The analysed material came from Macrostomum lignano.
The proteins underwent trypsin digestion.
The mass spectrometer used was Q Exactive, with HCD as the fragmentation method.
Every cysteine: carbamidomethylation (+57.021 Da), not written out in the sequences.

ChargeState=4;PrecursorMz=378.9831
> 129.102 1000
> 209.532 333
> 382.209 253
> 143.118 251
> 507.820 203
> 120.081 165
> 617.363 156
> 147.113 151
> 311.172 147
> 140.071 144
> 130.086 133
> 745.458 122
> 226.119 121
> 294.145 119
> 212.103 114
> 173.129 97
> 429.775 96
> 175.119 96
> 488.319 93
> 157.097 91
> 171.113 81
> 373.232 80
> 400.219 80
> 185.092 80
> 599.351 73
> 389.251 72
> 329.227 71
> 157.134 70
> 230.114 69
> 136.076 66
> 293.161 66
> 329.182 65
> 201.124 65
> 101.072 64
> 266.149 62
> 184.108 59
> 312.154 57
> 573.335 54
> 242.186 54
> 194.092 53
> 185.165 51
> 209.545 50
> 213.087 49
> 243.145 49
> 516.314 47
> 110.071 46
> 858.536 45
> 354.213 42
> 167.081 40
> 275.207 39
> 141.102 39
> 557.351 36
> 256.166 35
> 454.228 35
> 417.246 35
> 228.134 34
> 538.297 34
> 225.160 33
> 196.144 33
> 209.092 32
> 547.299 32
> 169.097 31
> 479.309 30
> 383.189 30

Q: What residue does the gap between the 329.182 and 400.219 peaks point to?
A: The spacing of 71.037 matches alanine (A), whose residue mass is 71.037.

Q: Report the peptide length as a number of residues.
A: It contains 14 residues.

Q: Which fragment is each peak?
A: 147.113 is y1 | 275.207 is y2 | 389.251 is y3 | 488.319 is y4 | 617.363 is y5 | 745.458 is y6 | 373.232 is y6++ | 858.536 is y7 | 429.775 is y7++ | 479.309 is y8++ | 507.820 is y9++ | 557.351 is y10++ | 230.114 is b2 | 329.182 is b3 | 400.219 is b4 | 129.102 is y1-H2O | 130.086 is y1-NH3 | 599.351 is y5-H2O | 212.103 is b2-H2O | 213.087 is b2-NH3 | 311.172 is b3-H2O | 312.154 is b3-NH3 | 382.209 is b4-H2O | 383.189 is b4-NH3 | 538.297 is b6-H2O | 101.072 is a1 | 228.134 is internal AVG | 256.166 is internal VGV

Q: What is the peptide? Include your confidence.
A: QTVAVGVIKEVNKK
Probability: 0.99

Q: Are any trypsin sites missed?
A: 2, located after K9 and K13.

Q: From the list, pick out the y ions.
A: y1, y2, y3, y4, y5, y6, y7, y8, y9 and y10.